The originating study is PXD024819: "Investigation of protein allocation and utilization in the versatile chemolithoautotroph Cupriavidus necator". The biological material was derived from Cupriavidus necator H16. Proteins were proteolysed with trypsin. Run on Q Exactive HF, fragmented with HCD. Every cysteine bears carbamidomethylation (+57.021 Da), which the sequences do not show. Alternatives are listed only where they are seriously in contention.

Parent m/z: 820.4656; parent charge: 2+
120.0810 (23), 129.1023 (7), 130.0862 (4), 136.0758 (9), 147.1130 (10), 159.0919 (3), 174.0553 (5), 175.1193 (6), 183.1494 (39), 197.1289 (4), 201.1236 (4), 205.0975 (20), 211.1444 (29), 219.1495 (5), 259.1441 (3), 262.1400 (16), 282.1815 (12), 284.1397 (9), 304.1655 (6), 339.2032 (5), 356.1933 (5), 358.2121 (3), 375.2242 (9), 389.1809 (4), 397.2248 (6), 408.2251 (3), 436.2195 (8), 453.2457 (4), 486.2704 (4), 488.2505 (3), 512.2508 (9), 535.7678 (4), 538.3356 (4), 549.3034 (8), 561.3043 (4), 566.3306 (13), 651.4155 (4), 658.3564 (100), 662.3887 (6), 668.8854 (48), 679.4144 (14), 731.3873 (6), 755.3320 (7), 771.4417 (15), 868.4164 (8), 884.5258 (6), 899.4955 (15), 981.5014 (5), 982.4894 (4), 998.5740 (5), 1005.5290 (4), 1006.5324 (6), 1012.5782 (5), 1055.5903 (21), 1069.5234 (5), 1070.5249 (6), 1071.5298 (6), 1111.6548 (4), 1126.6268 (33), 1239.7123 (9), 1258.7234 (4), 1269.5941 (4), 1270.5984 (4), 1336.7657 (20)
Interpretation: FGVPLAGNLIPWIDK
Match probability: 99%
Precursor error: +2.0 ppm
Source protein: Aspartate-semialdehyde dehydrogenase (asd, Q0K8H1)
Peptide ends: one end was not made by the enzyme
Order taken from the database: F1-G2
Peak assignments:
* 147.1130 = y1
* 262.1400 = y2
* 375.2242 = y3
* 561.3043 = y4
* 658.3564 = y5
* 771.4417 = y6
* 884.5258 = y7
* 998.5740 = y8
* 1055.5903 = y9
* 1126.6268 = y10
* 1239.7123 = y11
* 1336.7657 = y12
* 668.8854 = y12^2
* 205.0975 = b2
* 304.1655 = b3
* 129.1023 = y1-H2O
* 130.0862 = y1-NH3
* 183.1494 = int. PL-CO
* 197.1289 = int. VP
* 211.1444 = int. PL
* 282.1815 = int. PLA
* 284.1397 = int. PW
* 339.2032 = int. PLAG
* 356.1933 = int. LAGN
* 397.2248 = int. IPW
* 453.2457 = int. PLAGN
* 512.2508 = int. PWID
* 566.3306 = int. PLAGNL
* 120.0810 = F immonium
* 159.0919 = W immonium